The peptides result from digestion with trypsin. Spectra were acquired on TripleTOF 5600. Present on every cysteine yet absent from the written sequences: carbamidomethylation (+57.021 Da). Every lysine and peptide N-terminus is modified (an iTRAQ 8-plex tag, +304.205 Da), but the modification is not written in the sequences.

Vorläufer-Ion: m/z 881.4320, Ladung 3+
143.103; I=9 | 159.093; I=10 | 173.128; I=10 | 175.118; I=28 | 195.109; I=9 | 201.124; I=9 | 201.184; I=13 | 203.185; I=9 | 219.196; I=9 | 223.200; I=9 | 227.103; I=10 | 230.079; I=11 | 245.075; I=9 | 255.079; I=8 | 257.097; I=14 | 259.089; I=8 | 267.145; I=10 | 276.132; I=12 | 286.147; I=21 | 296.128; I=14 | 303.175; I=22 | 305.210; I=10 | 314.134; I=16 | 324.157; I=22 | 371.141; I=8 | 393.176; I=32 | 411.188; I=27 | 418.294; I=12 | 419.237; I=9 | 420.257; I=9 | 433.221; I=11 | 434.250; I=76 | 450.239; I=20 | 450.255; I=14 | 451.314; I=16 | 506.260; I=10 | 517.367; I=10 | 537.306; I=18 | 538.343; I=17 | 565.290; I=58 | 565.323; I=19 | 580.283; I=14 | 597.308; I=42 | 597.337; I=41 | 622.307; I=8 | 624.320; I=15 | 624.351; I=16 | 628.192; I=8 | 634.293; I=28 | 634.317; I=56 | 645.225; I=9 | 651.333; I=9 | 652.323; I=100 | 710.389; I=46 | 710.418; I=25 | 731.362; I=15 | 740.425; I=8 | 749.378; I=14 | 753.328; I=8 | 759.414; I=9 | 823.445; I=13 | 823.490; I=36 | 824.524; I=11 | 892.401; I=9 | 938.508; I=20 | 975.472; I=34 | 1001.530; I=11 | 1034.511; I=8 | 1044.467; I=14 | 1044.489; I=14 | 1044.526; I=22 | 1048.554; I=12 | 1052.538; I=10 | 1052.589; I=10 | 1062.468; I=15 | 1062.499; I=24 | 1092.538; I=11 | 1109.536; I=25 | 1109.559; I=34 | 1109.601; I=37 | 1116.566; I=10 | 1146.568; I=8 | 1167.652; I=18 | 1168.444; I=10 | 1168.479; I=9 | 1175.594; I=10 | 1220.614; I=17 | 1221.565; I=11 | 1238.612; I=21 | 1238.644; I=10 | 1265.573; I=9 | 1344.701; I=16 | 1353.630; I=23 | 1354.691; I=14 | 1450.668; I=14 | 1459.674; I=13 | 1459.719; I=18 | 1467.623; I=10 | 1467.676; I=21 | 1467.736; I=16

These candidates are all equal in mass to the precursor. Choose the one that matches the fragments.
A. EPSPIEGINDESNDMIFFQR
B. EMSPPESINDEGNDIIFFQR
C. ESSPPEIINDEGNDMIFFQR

The peptide is EMSPPESINDEGNDIIFFQR (B). Matched b and y ion counts: 6 for A, 19 for B and 6 for C.

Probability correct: 99%
Marked peaks: 175.118: y1, 195.109: internal PP, 245.075: internal DE, 276.132: internal FQ, 286.147: y2-NH3, 303.175: y2, 305.210: tag ion, 314.134: internal PES, 433.221: y3-NH3, 434.250: b1, 450.239: y3, 537.306: a2, 565.290: b2, 580.283: y4-NH3, 597.308: y4, 624.320: a3, 634.317: b3-H2O, 652.323: b3, 710.389: y5, 731.362: b4-H2O, 749.378: b4, 823.490: y6, 938.508: y7, 975.472: b6, 1034.511: a7, 1044.489: b7-H2O, 1052.538: y8, 1062.499: b7, 1092.538: y9-NH3, 1109.559: y9, 1175.594: b8, 1220.614: y10-H2O, 1221.565: y10-NH3, 1238.612: y10, 1353.630: y11, 1450.668: y12-NH3, 1467.676: y12